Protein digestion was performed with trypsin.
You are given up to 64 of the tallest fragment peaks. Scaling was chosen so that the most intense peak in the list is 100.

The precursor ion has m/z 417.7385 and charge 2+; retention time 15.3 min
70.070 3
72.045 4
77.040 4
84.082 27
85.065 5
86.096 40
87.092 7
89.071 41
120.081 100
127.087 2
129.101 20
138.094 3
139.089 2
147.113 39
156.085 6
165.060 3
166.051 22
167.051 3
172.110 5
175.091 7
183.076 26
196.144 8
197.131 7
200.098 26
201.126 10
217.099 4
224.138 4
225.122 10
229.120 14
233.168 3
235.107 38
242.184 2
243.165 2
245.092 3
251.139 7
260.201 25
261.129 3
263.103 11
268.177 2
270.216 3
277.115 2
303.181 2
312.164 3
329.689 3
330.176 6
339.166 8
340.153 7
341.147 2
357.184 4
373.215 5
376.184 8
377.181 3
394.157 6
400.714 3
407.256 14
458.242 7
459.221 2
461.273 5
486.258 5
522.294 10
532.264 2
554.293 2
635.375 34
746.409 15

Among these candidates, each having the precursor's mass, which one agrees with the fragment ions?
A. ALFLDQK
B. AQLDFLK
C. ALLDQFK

It is B, AQLDFLK.

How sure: near certain
Matched peaks:
- 84.08: imm. K-NH3
- 86.10: imm. L/I
- 120.08: imm. F
- 129.10: y1-H2O
- 147.11: y1
- 172.11: a2
- 183.08: b2-NH3
- 200.10: b2
- 201.13: int(LD-CO)
- 229.12: int(LD)
- 235.11: int(DF-CO)
- 242.18: y2-H2O
- 243.17: y2-NH3
- 260.20: y2
- 263.10: int(DF)
- 373.22: y6-H2O 2+
- 376.18: int(LDF)
- 377.18: int(LDF) isotope
- 407.26: y3
- 522.29: y4
- 635.38: y5
- 746.41: y6-NH3